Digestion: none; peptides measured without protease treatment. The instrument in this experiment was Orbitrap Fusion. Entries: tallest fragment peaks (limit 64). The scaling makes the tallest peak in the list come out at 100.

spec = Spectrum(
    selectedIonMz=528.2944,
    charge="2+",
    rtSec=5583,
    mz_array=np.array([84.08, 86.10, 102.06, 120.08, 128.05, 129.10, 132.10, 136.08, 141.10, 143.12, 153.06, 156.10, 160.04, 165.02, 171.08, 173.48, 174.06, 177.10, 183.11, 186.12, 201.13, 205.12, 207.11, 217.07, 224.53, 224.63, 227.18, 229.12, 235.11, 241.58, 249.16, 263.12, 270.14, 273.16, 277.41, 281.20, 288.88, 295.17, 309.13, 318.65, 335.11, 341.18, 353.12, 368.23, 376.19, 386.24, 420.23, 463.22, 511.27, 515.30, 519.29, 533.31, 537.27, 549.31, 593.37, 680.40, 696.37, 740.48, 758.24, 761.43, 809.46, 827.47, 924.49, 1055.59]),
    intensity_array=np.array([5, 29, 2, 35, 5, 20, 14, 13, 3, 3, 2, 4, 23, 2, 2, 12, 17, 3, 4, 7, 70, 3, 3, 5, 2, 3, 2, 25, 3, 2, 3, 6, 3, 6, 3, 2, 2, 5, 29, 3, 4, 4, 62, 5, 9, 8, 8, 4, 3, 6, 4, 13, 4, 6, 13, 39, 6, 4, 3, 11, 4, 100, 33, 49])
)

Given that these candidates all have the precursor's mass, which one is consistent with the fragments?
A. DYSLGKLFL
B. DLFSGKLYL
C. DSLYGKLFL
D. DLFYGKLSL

B - DLFSGKLYL. A count of matched b and y ions gives 2 for A, 10 for B, 2 for C and 6 for D.

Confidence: secure, 99%
Peaks accounted for: y_1 (132.10) | y_2 (295.17) | y_5 (593.37) | y_6 (680.40) | y_7 (827.47) | b_2 (229.12) | b_3 (376.19) | b_4 (463.22) | b_7 (761.43) | b_8 (924.49) | y_7-H2O (809.46) | a_2 (201.13) | parent-H2O++ (519.29) | parent (1055.59) | GK internal (186.12) | FS-CO internal (207.11) | FS internal (235.11) | SGK internal (273.16) | SGKL internal (386.24) | FSGK internal (420.23) | imm(K-NH3) (84.08) | imm(L/I) (86.10) | imm(F) (120.08) | imm(Y) (136.08)